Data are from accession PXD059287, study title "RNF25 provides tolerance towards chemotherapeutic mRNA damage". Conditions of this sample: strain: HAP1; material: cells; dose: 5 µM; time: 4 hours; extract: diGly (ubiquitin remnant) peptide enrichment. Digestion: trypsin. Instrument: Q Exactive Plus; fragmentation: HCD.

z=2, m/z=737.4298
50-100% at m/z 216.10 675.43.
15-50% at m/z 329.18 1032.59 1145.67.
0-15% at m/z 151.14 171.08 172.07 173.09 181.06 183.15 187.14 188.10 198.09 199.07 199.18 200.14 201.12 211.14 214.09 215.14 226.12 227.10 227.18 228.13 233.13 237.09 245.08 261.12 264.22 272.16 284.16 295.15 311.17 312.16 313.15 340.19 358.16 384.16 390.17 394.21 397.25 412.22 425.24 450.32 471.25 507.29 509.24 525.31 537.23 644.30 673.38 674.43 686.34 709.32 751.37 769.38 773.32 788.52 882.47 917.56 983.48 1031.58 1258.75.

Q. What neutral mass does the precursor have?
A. With 1.00728 as the proton mass, (m/z − 1.00728) × 2 = 1472.845 Da.

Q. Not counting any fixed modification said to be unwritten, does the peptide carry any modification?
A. Yes, list a SILAC label on K13.

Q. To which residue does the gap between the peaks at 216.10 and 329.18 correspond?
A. Peak-to-peak difference 113.08; matches leucine or isoleucine (L/I), residue mass 113.08.

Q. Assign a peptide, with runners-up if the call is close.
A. TNLLDELPQSVLK[+4.0251] (very high)

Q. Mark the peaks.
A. {"y1+": 151.14, "internal LP-CO": 183.15, "a2+": 188.10, "b2-H2O+": 198.09, "b2-NH3+": 199.07, "internal LL-CO": 199.18, "internal NL-CO": 200.14, "internal LP": 211.14, "b2+": 216.10, "internal PQ": 226.12, "internal LL": 227.18, "internal NL": 228.13, "internal DE": 245.08, "y2+": 264.22, "b3-H2O+": 311.17, "b3-NH3+": 312.16, "internal PQS": 313.15, "b3+": 329.18, "internal ELP": 340.19, "internal LDE": 358.16, "internal PQSV": 412.22, "b4-NH3+": 425.24, "y4+": 450.32, "internal LLDE": 471.25, "internal PQSVL": 525.31, "y6+": 675.43, "b6+": 686.34, "y7+": 788.52, "y8+": 917.56, "y9+": 1032.59, "y10+": 1145.67, "y11+": 1258.75}

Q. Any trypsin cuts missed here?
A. Zero missed sites.

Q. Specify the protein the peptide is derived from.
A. Serine/threonine-protein kinase VRK2 (VRK2, Q86Y07), residues 265 to 277.

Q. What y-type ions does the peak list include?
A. y1, y2, y4, y6, y7, y8, y9, y10 and y11.

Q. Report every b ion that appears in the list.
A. b2, b3 and b6.